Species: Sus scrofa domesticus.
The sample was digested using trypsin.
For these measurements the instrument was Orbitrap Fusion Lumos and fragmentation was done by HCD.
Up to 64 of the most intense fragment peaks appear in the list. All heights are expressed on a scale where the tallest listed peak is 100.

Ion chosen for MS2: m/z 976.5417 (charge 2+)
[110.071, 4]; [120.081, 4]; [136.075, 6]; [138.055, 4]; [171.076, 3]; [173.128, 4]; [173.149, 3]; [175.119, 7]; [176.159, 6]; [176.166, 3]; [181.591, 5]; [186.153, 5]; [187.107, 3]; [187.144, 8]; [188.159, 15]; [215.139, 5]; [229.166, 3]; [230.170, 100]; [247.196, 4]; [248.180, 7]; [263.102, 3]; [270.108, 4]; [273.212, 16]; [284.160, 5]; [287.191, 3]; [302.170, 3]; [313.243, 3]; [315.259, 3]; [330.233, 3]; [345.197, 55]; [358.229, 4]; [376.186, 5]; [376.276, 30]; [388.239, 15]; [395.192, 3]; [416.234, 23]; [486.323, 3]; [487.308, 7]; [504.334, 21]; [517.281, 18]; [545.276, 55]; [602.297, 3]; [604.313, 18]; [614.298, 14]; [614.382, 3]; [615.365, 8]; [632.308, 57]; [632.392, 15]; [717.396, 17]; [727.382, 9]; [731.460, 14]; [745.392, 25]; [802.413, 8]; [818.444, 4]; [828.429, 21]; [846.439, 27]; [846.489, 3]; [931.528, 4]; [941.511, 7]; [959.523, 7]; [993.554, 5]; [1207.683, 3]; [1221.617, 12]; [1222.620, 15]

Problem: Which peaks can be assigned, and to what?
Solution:
- y1 +K(tmt), 376.276
- y2 +Q, 504.334
- y3 +Q, 632.392
- y4 +V, 731.460
- y5 +D, 846.489
- y6 +F, 993.554
- y8 +TL, 1207.683
- b1 +(tmt)-D, 345.197
- b2 +A, 416.234
- b3 +E, 545.276
- b4 +S, 632.308
- b5 +I, 745.392
- b6 +T, 846.439
- b7 +L, 959.523
- b9 +FD, 1221.617
- y2-H2O, 486.323
- y2-NH3, 487.308
- y3-H2O, 614.382
- y3-NH3, 615.365
- b4-H2O, 614.298
- b5-H2O, 727.382
- b6-H2O, 828.429
- b7-H2O, 941.511
- a2, 388.239
- a3, 517.281
- a4, 604.313
- a5, 717.396
- a6, 818.444
- a7, 931.528
- int(IT-CO), 187.144
- int(IT), 215.139
- int(FD), 263.102
- int(SIT-H2O), 284.160
- int(SIT), 302.170
- int(LFD), 376.186
- imm(F), 120.081
- intact tag, 230.170
- b9 iso1, 1222.620

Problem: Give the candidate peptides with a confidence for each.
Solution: (tmt)-DAESITLFDVQQK(tmt), 0.99

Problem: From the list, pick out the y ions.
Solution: y1, y2, y3, y4, y5, y6 and y8.

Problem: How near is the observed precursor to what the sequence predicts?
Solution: Theory gives m/z 976.5407; the error is then +1.0 ppm.

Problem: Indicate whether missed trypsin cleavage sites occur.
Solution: It has none.

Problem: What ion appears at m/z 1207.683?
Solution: The peak at m/z 1207.683 belongs to y8, i.e. the last 8 residues (TLFDVQQK), charge 1+.